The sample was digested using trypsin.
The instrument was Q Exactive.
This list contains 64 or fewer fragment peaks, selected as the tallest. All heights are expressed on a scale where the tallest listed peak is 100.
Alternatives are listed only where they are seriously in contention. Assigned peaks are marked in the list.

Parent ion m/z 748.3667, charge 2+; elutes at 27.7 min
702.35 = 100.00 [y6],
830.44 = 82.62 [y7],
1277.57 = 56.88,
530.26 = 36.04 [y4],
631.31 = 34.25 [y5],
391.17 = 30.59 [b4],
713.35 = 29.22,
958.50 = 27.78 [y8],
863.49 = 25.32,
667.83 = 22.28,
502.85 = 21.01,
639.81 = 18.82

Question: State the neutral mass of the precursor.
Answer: 1494.719 Da [(m/z − 1.00728) × 2].

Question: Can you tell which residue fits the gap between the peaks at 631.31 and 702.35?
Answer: The peaks are 71.04 apart, matching alanine (A) with residue mass 71.04.

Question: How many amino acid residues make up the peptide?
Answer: A total of 13 residues.

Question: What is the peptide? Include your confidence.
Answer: AFGDFQKATPEER, secure